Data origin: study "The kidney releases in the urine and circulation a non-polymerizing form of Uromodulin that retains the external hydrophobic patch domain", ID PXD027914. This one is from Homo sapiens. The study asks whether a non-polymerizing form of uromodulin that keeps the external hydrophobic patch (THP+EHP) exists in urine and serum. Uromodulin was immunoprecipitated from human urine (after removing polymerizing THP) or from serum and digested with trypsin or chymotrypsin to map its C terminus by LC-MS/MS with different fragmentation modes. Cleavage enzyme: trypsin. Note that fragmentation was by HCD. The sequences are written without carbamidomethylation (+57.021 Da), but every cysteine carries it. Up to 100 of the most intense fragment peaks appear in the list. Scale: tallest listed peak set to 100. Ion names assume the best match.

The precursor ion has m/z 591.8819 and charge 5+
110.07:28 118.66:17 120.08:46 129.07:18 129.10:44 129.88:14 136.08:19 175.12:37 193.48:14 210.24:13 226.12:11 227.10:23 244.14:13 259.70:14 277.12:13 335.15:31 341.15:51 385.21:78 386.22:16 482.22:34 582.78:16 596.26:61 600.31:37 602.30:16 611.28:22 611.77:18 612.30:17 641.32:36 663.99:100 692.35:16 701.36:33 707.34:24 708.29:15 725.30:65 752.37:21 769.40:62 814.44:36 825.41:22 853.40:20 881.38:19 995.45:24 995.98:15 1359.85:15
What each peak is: 110.07 = imm(H), 120.08 = imm(F), 129.07 = int GA, 136.08 = imm(Y), 175.12 = y1, 226.12 = int PGA, 227.10 = int PE, 244.14 = b2, 335.15 = y2, 341.15 = int PGAD, 385.21 = b6^2, 482.22 = y3, 596.26 = y4, 612.30 = b10^2, 641.32 = b5, 663.99 = b18^3, 708.29 = y5-NH3, 725.30 = y5, 752.37 = b6-NH3, 769.40 = b6, 825.41 = b14^2
Call: SRYPHKPEIN[Deamidated]STTHPGADLQENFCR [85%]
PTMs: deamidation on N10 | Precursor mass error: +0.1 ppm | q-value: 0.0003 | Organism: Homo sapiens | Neutral mass: 2954.373 Da | Order not shown by the fragments: S1-R2, Y3-H5, P7-N10, S11-H14, P15-D18, L19-Q20